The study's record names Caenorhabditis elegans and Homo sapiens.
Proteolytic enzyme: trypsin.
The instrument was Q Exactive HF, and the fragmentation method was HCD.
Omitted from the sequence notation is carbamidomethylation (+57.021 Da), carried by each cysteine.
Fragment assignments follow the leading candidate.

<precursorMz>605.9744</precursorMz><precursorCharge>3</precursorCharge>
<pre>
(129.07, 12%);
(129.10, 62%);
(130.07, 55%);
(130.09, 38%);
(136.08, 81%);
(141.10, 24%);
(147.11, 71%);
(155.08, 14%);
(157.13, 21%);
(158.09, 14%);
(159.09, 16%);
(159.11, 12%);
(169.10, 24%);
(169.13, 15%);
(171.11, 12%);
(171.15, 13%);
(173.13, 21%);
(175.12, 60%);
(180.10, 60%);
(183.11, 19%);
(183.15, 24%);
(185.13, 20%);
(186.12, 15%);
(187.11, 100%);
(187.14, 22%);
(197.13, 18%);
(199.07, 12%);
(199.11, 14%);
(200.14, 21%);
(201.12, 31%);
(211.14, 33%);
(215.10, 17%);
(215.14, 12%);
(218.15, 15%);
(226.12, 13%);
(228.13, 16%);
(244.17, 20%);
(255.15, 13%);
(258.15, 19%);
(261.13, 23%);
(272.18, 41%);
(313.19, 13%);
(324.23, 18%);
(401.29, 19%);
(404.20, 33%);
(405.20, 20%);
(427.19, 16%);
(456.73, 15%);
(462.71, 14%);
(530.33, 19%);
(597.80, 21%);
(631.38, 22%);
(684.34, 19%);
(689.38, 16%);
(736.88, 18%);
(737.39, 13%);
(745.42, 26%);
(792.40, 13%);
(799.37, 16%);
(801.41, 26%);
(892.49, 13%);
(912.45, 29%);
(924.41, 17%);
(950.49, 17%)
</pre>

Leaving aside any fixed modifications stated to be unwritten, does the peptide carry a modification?
Nope.

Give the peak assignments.
| m/z | ion |
|---|---|
| 187.11 | a2 |
| 175.12 | y1 |
| 801.41 | y13^2 |
| 745.42 | y6 |
| 631.38 | y5 |
| 401.29 | y3 |
| 530.33 | y4 |
| 736.88 | y12^2 |
| 924.41 | b8 |
| 215.10 | b2 |
| 427.19 | b7^2 |
| 158.09 | y1-NH3 |
| 462.71 | b8^2 |
| 792.40 | y13-H2O^2 |
| 892.49 | y7 |

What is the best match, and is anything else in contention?
DVEHRDTAFNTELLR [firm]